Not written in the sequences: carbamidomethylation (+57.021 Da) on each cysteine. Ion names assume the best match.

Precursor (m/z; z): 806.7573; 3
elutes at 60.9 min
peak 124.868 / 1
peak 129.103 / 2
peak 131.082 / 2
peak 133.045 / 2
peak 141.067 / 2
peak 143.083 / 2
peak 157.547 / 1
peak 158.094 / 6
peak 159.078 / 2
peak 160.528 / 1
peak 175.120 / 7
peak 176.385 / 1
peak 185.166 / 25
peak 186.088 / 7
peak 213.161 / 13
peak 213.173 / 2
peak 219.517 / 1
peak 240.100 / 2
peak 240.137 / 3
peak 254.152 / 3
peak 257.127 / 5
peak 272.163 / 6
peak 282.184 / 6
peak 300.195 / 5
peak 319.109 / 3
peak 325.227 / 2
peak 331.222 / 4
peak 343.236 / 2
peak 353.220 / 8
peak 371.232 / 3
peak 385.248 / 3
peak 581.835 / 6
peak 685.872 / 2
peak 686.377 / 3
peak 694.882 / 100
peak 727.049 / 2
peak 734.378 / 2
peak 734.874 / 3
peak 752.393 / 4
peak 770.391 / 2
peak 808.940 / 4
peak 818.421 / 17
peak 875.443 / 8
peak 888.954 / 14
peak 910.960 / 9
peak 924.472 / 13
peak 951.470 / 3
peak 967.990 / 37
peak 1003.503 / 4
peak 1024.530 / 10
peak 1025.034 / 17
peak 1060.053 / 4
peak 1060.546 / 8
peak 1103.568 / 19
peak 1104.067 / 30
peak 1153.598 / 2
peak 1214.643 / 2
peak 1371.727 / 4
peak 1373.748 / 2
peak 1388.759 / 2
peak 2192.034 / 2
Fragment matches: 175.120 y_1+ +R; 581.835 y_10++; 1388.759 y_12+ +PE; 694.882 y_12++; 752.393 y_13++ +D; 808.940 y_14++ +L; 888.954 y_15++ +C; 924.472 y_16++ +A; 967.990 y_17++ +S; 1024.530 y_18++ +L; 1060.053 y_19++ +A; 1103.568 y_20++ +S; 213.161 b_2+ +LV; 300.195 b_3+ +S; 371.232 b_4+ +A; 158.094 y_1-NH3+; 1371.727 y_12-NH3+; 685.872 y_12-H2O++; 282.184 b_3-H2O+; 353.220 b_4-H2O+; 185.166 a_2+; 343.236 a_4+; 131.082 SA-CO internal; 141.067 SA-H2O internal; 159.078 SA internal; 186.088 GQ internal; 254.152 SAL-H2O internal; 272.163 SAL internal; 319.109 SAC internal; 133.045 imm(C(cam)); 686.377 y_12-H2O++ isotope; 1025.034 y_18++ isotope; 1060.546 y_19++ isotope; 1104.067 y_20++ isotope
Shortlist:
#1 LVSALSACLDPEGQRLFMAIAR - near certain
Formula: C105H176N30O31S2
Monoisotopic mass: 2417.2559 Da
Error: -2.4 ppm
Share of listed intensity explained: 81%
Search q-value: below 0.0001
Protein's organism: Trichoplusia ni
Observed mass: 2417.250 Da

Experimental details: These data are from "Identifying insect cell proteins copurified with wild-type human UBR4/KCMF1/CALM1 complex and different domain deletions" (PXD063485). Organism of origin: Trichoplusia ni. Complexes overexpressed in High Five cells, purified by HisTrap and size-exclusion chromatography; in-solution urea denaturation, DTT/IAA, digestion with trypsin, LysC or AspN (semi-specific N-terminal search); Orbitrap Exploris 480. Experimental condition: strain: High Five cells; material: purified recombinant human UBR4/KCMF1/CALM1 complex with copurified insect proteins; extract: HisTrap affinity and size-exclusion purification. The proteins were cleaved with trypsin. Recorded with HCD fragmentation (instrument: Orbitrap Exploris 480).